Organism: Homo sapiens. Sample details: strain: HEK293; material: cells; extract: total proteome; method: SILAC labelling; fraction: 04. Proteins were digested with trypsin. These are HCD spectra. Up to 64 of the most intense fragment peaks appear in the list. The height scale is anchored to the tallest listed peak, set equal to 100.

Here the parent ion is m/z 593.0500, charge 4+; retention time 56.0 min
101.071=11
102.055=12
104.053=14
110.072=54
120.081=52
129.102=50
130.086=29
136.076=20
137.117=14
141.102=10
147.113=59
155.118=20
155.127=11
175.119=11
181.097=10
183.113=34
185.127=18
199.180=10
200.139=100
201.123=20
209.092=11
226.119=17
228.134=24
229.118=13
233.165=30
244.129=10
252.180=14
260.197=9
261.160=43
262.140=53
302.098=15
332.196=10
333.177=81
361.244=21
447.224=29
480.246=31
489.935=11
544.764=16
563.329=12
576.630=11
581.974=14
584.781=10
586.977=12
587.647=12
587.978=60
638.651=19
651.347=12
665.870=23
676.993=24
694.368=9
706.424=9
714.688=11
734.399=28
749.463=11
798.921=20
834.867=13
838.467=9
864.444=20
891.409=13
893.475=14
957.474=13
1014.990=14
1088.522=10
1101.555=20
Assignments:
y1: 147.113
y2: 260.197
y3: 361.244
y12++: 665.870
y13++: 734.399
y13+++: 489.935
y14++: 798.921
y15++: 864.444
y15+++: 576.630
y17++: 957.474
y17+++: 638.651
y18++: 1014.990
y18+++: 676.993
y19+++: 714.688
b2: 228.134
y1-H2O: 129.102
y1-NH3: 130.086
a2: 200.139
internal DGE: 302.098
imm. Q: 101.071
imm. E: 102.055
imm. M: 104.053
imm. H: 110.072
Interpretation: NLLDGEMEHSAALRQEVDTLK (confidence 0.99)
PTMs: none
Formula: C99H165N29O36S
Calculated mass: 2368.1693 Da
Mass error: +0.7 ppm
Protein match: Sorting nexin-29 (SNX29, Q8TEQ0)
Precursor neutral mass: 2368.171 Da
Order not fixed by the main ion series: N1-L2, G5-E6, S10-D18